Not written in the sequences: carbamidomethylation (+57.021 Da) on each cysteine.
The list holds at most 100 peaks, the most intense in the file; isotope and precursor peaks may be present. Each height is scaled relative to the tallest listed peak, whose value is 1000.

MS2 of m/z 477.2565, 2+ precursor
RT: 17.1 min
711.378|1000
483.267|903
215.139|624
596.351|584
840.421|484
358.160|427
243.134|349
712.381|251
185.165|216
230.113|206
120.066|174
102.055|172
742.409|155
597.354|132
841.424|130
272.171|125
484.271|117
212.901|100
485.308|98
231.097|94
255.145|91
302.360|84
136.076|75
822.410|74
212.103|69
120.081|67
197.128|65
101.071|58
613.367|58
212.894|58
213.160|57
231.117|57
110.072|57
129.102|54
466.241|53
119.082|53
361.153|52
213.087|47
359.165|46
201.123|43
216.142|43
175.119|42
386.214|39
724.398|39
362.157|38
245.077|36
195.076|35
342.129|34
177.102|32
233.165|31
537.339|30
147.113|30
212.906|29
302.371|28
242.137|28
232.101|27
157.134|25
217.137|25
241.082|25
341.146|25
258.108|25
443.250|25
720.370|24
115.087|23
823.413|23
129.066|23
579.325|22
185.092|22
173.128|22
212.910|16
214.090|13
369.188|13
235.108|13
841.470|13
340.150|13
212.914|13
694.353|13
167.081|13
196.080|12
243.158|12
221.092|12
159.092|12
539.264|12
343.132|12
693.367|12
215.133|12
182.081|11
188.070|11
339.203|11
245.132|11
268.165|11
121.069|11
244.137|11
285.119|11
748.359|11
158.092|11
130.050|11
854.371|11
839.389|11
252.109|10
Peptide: IEDLPNPR (prob. 99%)
Modified residues: none
Elemental formula: C41H68N12O14
Calculated mass: 952.4978 Da
Matched intensity: 68%
Backbone bonds with an ion: 7 of 7
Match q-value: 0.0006
Order taken from the database: none
Peak assignments:
ion	m/z
y1+	175.12
y2+	272.17
y3+	386.21
y4+	483.27
y4++	242.14
y5+	596.35
y6+	711.38
y7+	840.42
b2+	243.13
b3+	358.16
y1-NH3+	158.09
y2-NH3+	255.15
y3-NH3+	369.19
y4-NH3+	466.24
y5-NH3+	579.33
y6-H2O+	693.37
y6-NH3+	694.35
y7-H2O+	822.41
b3-H2O+	340.15
a2+	215.14
PN internal	212.10
ED internal	245.08
immonium E	102.06
a2+ M+1	216.14
b2+ M+1	244.14
b3+ M+1	359.17
y4+ M+1	484.27
y5+ M+1	597.35
y6+ M+1	712.38
y7-H2O+ M+1	823.41
y7+ M+1	841.42

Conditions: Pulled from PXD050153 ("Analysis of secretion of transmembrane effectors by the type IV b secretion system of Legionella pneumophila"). The specimen is from Legionella pneumophila. Proteins were digested with trypsin. Run on Q Exactive, fragmented with HCD.